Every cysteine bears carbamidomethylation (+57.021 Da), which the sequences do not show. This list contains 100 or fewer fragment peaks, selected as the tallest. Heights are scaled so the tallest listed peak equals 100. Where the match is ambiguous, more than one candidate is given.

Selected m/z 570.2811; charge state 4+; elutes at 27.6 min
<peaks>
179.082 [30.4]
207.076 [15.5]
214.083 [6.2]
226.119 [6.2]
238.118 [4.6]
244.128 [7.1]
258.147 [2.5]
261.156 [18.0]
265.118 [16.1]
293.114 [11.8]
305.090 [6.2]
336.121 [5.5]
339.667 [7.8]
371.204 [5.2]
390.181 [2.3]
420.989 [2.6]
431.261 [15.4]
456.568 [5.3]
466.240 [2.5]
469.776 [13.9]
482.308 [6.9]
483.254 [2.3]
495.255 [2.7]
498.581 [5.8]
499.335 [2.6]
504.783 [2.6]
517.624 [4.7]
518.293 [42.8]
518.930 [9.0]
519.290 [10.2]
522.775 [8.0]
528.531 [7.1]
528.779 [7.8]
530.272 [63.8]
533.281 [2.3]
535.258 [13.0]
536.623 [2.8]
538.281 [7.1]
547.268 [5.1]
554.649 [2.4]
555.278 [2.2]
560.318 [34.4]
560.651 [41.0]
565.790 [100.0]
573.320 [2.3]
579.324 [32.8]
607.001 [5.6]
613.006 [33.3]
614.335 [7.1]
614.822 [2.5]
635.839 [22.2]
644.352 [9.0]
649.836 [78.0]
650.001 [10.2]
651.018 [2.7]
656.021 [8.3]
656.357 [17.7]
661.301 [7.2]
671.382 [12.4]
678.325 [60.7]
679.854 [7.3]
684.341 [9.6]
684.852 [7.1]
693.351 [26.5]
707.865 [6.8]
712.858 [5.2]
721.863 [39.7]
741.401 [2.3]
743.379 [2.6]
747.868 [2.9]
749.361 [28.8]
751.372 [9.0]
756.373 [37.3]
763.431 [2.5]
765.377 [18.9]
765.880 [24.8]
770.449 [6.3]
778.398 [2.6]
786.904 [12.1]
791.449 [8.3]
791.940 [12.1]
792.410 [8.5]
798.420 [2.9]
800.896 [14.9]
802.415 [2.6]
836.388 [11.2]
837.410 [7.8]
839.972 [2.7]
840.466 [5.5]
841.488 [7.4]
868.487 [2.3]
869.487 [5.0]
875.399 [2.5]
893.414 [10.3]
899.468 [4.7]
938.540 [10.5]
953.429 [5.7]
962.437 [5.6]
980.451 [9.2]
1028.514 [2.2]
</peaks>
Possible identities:
1) IVRSSGGRMDAPASGSACSGLNK: 90%
Modified residues: only the fixed ones
Precursor mass error: -0.0 ppm
Bond coverage: 10 of 22
Protein: G patch domain-containing protein 8 (GPATCH8, Q9UKJ3)
Residues: 622-644
Organism: Homo sapiens
Measured neutral mass: 2277.095 Da
Order not shown by the fragments: I1-D10, P12-A13, G20-L21, N22-K23
Marked peaks: b11++ (565.790), b13++ (649.836), b10++ (530.272), y6 (678.325), y5 (518.293), b15++ (721.863), b16-H2O++ (756.373), y7 (749.361), b14++ (693.351), b16++ 13C (765.880), b16++ (765.377), y2 (261.156), y4 (431.261), b17++ (800.896), y8 (836.388), y9 (893.414), b14-H2O++ (684.341), y10 (980.451), y6++ (339.667), y6-NH3 (661.301), y2-NH3 (244.128), CSG internal (305.090), y10-H2O (962.437), b15-H2O++ (712.858), y9-H2O (875.399), SGL internal (258.147)

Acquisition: Sample species: Homo sapiens. Conditions of this sample: strain: U2OS; extract: His10-SUMO-2 conjugate purification (denaturing). Digestion protease: trypsin. Ion dissociation was performed by HCD.